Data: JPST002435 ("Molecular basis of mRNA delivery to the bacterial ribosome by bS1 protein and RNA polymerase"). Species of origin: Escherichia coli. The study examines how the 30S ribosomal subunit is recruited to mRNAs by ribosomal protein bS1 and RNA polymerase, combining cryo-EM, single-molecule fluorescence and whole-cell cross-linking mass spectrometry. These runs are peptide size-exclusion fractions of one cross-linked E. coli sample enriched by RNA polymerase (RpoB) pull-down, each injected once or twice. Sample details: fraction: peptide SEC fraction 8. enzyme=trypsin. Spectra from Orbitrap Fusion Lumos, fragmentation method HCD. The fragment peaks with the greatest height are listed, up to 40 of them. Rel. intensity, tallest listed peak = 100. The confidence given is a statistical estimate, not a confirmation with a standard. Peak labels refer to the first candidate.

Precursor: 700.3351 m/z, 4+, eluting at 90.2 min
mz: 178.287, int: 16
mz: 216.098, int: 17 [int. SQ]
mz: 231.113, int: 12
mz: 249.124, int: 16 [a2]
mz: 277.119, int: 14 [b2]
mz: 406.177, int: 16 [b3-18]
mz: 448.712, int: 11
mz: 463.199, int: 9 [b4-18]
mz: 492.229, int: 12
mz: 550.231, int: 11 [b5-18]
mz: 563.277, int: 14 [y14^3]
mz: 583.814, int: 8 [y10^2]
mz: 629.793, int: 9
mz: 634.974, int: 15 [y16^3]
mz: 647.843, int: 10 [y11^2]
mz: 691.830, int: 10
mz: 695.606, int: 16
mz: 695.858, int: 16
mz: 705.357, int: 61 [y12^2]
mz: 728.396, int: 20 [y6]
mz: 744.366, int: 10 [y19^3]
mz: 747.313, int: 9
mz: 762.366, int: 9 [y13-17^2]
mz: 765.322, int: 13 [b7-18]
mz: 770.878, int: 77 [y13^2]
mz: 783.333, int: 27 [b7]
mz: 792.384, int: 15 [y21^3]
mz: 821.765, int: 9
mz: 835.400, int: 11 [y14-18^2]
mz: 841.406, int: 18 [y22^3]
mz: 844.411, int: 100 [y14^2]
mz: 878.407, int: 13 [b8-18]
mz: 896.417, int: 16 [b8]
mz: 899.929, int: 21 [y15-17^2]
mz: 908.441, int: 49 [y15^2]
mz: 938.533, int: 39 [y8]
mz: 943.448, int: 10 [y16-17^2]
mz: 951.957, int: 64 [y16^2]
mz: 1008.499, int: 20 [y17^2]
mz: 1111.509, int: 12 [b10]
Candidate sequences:
1) EFFGSSQLSQFMDQNNPLSE[+14.0157]ITHK, probability 80%